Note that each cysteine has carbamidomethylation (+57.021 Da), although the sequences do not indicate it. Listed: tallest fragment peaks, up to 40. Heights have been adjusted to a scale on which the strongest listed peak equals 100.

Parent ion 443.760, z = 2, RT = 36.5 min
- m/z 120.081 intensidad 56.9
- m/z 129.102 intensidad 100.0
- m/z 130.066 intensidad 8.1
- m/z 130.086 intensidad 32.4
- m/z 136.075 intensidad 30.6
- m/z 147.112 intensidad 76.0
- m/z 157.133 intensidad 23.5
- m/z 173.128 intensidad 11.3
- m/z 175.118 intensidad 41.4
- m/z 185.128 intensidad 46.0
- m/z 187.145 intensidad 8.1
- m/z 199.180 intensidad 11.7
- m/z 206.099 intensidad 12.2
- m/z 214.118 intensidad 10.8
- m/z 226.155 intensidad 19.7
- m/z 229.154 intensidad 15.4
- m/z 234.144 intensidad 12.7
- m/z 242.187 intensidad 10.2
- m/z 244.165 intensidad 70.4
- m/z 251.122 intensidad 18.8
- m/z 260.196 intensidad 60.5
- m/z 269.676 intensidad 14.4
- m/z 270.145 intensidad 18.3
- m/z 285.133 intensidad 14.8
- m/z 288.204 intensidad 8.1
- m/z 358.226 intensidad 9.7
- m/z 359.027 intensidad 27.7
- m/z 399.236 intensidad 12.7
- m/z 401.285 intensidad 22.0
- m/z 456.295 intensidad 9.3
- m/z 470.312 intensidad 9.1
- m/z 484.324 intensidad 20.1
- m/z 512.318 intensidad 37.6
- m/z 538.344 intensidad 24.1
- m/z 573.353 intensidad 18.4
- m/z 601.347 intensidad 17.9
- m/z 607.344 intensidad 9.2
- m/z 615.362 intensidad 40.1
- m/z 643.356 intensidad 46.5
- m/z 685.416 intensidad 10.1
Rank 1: KILQCPK
How sure: 35%
Runners-up: n/a
Marked peaks: 129.102 is y1-H2O, 130.086 is y1-NH3, 147.112 is y1, 226.155 is y2-H2O, 242.187 is b2, 244.165 is y2, 615.362 is a5, 643.356 is b5

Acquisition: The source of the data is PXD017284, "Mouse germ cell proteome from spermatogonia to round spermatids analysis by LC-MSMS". The sample analysed here came from Mus musculus. Lysis in urea/thiourea/SDS buffer, DTT reduction, IAM alkylation, trypsin digestion; high-pH reversed-phase fractionation into five fractions; Ultimate 3000 nanoLC with Q Exactive HF data-dependent MS/MS. Recorded for this sample: material: male germ cells; fraction: fraction 5. Digestion enzyme: trypsin. Instrument: Q Exactive HF (fragmentation by HCD).